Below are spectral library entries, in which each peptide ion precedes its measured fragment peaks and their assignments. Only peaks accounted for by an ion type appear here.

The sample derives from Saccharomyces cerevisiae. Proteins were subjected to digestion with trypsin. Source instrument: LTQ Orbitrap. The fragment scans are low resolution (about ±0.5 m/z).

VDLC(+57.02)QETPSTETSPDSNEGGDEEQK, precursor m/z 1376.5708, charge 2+
[533.39]=3 y4
[616.25]=2 b5
[762.29]=8 y7
[828.26]=16 b7-H2O
[846.34]=8 b7
[891.36]=4 y8
[1005.28]=3 y9
[1012.38]=2 b9-H2O
[1092.45]=18 y10
[1093.51]=2 y10 isotope
[1124.06]=2 y21-H2O²⁺
[1133.08]=6 y21²⁺
[1212.95]=6 y22²⁺
[1242.43]=6 b11-H2O
[1260.52]=13 b11
[1269.63]=6 y23²⁺
[1304.51]=55 y12
[1305.48]=5 y12 isotope
[1343.50]=10 b12-H2O
[1361.39]=8 b12
[1430.52]=14 b13-H2O
[1448.61]=16 b13
[1492.50]=20 y14
[1493.64]=2 y14 isotope
[1603.66]=3 y15-H2O
[1621.66]=11 y15
[1722.61]=10 y16
[1729.72]=2 b16-H2O
[1809.79]=5 y17
[1861.63]=4 b17
[1906.66]=100 y18
[1907.78]=9 y18 isotope
[1972.64]=2 b18-H2O
Chance of being right: 99%

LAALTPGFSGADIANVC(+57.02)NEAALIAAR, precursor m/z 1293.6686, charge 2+
[430.28]=2 y4
[543.47]=4 y5
[614.38]=5 y6
[685.44]=3 y7
[753.46]=2 b8-H2O
[928.63]=4 y9
[986.55]=1 b11
[1059.17]=100 y21²⁺
[1083.60]=2 b12-H2O
[1088.63]=21 y10
[1089.65]=2 y10 isotope
[1109.70]=24 y22²⁺
[1157.16]=3 y23-H2O²⁺
[1166.00]=3 y23²⁺
[1187.66]=7 y11
[1196.74]=4 b13-H2O
[1201.73]=5 y24²⁺
[1214.50]=6 b13
[1267.58]=6 b14-H2O
[1372.71]=20 y13
[1373.73]=2 y13 isotope
[1381.75]=2 b15-H2O
[1399.75]=2 b15
[1480.84]=2 b16-H2O
[1485.68]=12 y14
[1498.75]=7 b16
[1600.82]=8 y15
[1671.93]=2 y16
[1728.92]=8 y17
[1729.91]=1 y17 isotope
[1815.91]=11 y18
[1816.95]=2 y18 isotope
[1962.93]=2 y19
[1973.10]=3 b20
Chance of being right: 99%

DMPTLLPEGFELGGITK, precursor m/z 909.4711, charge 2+
[540.18]=9 b5-H2O
[541.31]=1 b5-H2O isotope
[558.19]=6 b5
[653.27]=9 b6-H2O
[654.38]=2 b6-H2O isotope
[671.30]=38 b6
[672.26]=6 b6 isotope
[777.60]=6 y15-H2O²⁺
[786.67]=53 y15²⁺
[1147.58]=100 y11
[1148.69]=33 y11 isotope
[1260.62]=25 y12
[1261.58]=9 y12 isotope
[1373.68]=2 y13
[1374.50]=1 y13 isotope
[1570.71]=3 b15
Chance of being right: 99%